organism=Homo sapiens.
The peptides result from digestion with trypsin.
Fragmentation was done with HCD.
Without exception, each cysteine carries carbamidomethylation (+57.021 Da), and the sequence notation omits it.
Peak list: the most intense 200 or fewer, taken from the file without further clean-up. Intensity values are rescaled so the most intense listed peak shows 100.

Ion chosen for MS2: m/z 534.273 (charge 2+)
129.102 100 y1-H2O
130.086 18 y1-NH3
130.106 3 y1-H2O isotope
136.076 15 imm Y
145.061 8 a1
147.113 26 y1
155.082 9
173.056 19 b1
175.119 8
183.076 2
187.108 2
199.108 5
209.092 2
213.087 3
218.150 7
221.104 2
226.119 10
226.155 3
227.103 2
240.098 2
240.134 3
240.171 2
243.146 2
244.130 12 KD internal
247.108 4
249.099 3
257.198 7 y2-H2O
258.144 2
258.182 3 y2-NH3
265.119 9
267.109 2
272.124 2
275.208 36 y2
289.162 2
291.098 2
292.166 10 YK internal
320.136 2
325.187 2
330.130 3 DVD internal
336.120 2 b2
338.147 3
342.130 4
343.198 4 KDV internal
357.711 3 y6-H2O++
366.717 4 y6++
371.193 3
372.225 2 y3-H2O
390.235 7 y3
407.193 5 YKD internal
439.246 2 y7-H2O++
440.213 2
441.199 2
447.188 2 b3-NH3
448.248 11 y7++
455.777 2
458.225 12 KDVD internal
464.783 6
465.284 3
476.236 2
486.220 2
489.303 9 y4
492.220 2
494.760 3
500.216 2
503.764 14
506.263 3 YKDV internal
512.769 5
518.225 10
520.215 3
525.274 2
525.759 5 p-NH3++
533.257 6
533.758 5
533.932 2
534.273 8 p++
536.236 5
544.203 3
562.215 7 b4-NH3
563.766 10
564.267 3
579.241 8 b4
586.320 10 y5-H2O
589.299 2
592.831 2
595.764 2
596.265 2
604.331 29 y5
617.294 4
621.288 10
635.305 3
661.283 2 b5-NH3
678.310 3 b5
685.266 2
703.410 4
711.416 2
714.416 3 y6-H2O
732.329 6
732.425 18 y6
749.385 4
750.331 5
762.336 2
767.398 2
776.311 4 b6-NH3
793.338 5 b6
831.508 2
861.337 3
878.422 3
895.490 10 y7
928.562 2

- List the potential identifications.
  (carb)-EYKDVDKK (confidence 99%)

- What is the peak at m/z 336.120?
  The identity of the m/z 336.120 peak is b2: the first 2 residues (EY), charge 1+.

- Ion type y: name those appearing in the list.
  y1, y2, y3, y4, y5, y6 and y7.

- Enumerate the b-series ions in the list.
  b1, b2, b4, b5 and b6.